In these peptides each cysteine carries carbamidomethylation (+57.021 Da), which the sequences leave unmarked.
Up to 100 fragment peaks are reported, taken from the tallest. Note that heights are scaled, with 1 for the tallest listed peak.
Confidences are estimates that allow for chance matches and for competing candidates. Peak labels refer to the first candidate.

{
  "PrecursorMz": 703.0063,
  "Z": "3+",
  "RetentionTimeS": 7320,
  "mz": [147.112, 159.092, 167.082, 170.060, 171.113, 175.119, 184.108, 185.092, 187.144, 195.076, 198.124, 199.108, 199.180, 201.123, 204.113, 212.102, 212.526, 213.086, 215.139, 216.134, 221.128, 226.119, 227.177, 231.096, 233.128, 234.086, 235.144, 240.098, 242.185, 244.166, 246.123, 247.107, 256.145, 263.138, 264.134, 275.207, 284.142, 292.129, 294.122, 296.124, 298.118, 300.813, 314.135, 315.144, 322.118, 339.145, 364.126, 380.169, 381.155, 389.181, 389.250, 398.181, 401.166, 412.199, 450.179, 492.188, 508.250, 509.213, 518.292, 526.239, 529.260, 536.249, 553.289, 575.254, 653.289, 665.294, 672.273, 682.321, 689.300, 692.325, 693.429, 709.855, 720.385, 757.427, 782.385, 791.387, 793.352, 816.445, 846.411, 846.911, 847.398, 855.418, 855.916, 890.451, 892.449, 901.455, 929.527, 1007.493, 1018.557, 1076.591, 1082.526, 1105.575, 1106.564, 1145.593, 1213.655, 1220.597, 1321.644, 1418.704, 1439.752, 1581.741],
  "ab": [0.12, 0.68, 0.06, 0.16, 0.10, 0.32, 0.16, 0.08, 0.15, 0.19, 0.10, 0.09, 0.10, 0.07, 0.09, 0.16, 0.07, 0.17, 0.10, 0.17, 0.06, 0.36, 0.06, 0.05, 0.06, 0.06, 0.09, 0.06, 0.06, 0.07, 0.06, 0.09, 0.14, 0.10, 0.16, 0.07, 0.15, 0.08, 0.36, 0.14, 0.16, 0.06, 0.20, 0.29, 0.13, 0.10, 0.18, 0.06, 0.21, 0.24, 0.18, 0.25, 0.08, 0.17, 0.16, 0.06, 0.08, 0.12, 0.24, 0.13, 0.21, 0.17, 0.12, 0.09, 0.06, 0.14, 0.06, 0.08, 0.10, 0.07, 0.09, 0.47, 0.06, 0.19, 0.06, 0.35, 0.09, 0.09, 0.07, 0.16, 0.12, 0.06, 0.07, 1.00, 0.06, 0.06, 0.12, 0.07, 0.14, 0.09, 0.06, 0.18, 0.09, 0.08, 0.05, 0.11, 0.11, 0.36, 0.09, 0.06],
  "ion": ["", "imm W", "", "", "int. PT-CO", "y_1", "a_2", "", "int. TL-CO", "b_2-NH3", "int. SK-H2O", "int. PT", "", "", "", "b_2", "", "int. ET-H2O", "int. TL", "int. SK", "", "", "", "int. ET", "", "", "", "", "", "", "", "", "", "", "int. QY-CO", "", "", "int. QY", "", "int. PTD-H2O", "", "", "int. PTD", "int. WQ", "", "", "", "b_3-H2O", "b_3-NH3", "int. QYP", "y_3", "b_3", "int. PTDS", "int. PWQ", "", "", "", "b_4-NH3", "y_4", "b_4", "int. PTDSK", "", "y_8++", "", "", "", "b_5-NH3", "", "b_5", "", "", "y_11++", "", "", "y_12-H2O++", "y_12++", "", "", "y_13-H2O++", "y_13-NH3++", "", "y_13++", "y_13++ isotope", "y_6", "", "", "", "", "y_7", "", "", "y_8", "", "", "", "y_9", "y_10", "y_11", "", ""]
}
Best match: NPWQYPTDSKWWETLR, probability 99%
Modifications: none
Calculated mass: 2105.9959 Da
Precursor mass error: +0.5 ppm
Explained intensity: 60%
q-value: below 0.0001
Source protein: 2-hydroxyacyl-CoA lyase 1 (Hacl1, Q8CHM7)
Residues: 342-357
Measured neutral mass: 2105.997 Da
Order taken from the database: N1-P2, T14-L15

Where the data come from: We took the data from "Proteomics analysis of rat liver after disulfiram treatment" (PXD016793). The sample material stems from Rattus norvegicus. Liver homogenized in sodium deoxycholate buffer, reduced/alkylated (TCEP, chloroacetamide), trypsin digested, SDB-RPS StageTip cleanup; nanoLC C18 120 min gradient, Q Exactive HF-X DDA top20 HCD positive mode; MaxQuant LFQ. Sample conditions: strain: Sprague-Dawley; material: liver; treatment: disulfiram; dose: 100 mg/kg body weight; medium: standard diet; time: 12 weeks. The enzyme used for digestion was trypsin. Note that fragmentation was by HCD.